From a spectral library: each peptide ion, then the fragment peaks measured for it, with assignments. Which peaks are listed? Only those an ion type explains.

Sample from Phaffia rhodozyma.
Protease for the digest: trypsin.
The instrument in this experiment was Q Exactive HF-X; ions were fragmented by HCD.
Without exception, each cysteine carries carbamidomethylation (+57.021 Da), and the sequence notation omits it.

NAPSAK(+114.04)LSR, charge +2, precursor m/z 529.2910
112.09	5	imm(R-NH3)
158.09	26	a2
175.12	10	y1
186.09	13	b2
436.75	100	y7^2
688.41	8	y5
775.44	14	y6
872.50	46	y7
ID confidence: 99%

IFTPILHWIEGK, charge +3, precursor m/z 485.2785
110.07	11	imm(H)
120.08	94	imm(F)
129.10	20	y1-H2O
130.09	9	y1-NH3
147.11	12	y1
159.09	20	imm(W)
171.11	12	internal TP-CO
181.10	6	internal TP-H2O
183.15	41	internal PI-CO
186.12	10	y2-H2O
199.11	12	internal TP
204.13	74	y2
211.14	30	internal PI
221.13	24	internal FT-CO
233.16	100	a2
249.12	17	internal FT
251.15	9	internal LH
261.16	41	b2
294.18	7	internal TPI-H2O
312.19	18	internal TPI
315.17	23	y3-H2O
324.15	13	internal HW
324.23	8	internal PIL
333.18	24	y3
364.88	5	y9^3
385.20	11	y6^2
437.23	19	internal LHW
441.74	10	y7^2
446.26	17	y4
461.29	10	internal PILH
498.29	6	y8^2
546.81	85	y9^2
550.31	8	internal ILHW
566.27	9	internal HWIE
597.34	24	y10^2
632.34	37	y5
647.37	10	internal PILHW
661.87	15	y11-H2O^2
760.45	5	internal PILHWI
769.40	47	y6
882.48	48	y7
995.57	18	y8
1092.62	17	y9
ID confidence: 99%

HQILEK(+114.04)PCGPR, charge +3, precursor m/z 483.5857
110.07	25	imm(H)
155.08	3	internal GP
175.12	7	y1
242.15	4	internal QI
249.10	6	b2-NH3
266.12	25	b2
272.17	4	y2
293.64	32	y5^2
329.19	14	y3
361.20	7	b3-H2O
372.19	5	internal EK(+114.04)
379.21	19	b3
414.71	7	y6^2
477.58	3	parent-H2O^3
489.22	18	y4
492.29	12	b4
569.25	3	y5-NH3
586.28	100	y5
621.33	17	b5
828.41	3	y6
863.47	3	b6
ID confidence: 99%

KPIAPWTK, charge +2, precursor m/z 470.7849
129.10	100	y1-H2O
130.09	32	y1-NH3
147.11	47	y1
159.09	12	imm(W)
226.15	16	b2
230.15	8	y2-H2O
248.16	25	y2
282.18	11	internal PIA
385.19	10	internal PWT
406.74	44	y7^2
410.28	10	b4
434.24	9	y3
461.78	10	parent-H2O^2
462.27	24	parent-NH3^2
531.29	74	y4
602.33	50	y5
715.42	26	y6
812.47	83	y7
ID confidence: 99%